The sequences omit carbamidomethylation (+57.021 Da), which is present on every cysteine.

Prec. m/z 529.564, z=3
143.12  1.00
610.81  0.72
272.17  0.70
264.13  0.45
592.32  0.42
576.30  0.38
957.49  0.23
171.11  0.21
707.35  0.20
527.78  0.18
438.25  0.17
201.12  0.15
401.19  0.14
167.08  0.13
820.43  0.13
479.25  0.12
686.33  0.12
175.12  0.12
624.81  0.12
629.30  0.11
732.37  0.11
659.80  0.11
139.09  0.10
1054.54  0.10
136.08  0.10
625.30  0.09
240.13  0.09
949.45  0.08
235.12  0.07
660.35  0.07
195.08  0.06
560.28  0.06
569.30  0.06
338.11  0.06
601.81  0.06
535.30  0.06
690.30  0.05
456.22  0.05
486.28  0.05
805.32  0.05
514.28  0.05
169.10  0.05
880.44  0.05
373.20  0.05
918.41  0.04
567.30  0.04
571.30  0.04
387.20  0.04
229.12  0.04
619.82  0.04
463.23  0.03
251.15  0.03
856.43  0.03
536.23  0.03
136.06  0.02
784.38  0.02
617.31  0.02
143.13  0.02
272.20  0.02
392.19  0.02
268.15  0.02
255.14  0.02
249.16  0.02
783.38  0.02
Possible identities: {"AVS[+79.9663]PPHLDGPPS[+79.9663]PR": "very strong"}
Elemental formula: C63H101N19O25P2
Calculated monoisotopic mass: 1585.6691 Da
Bond coverage: 8 of 13
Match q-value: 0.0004
Species: Homo sapiens
Observed mass: 1585.670 Da
Order taken from the database: A1-V2, P4-H6, G9-P10, P11-S12
Ions assigned: 143.12 a2 | 171.11 b2 | 175.12 y1 | 201.12 internal LD-CO | 229.12 internal LD | 235.12 internal PH | 240.13 b3-H3PO4 | 251.15 internal HL | 255.14 y2-NH3 | 268.15 y5-H3PO4(2+) | 272.17 y2 | 338.11 b3 | 438.25 y4-H3PO4 | 463.23 internal PHLD | 479.25 y9-H3PO4(2+) | 527.78 y10-H3PO4(2+) | 535.30 y5-H3PO4 | 536.23 y4 | 560.28 internal PPHLD | 571.30 b6-H3PO4 | 576.30 y11-H3PO4(2+) | 592.32 y6-H3PO4 | 617.31 internal PPHLDG | 659.80 y12-H3PO4(2+) | 690.30 y6 | 707.35 y7-H3PO4 | 805.32 y7 | 820.43 y8-H3PO4 | 856.43 b9-H3PO4 | 918.41 y8 | 957.49 y9-H3PO4 | 1054.54 y10-H3PO4

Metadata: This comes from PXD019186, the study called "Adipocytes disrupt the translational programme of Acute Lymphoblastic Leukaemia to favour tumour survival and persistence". Species of origin: Homo sapiens. The study asks how bone marrow adipocytes change the signalling of acute lymphoblastic leukaemia cells. Nalm-6 cells were co-cultured with 3T3-L1 adipocytes or pre-adipocytes for 24 or 72 h, then profiled by label-free phosphoproteomics. There were two biological replicates per condition, each injected twice. The sample: strain: Nalm-6; material: leukaemia cells isolated from co-culture; health: acute lymphoblastic leukaemia; medium: RPMI 1640 with 10% FBS; extract: phosphopeptides (TiO2 enrichment). Cleaved with trypsin. Peptides were fragmented with HCD and the spectra were recorded on Q Exactive.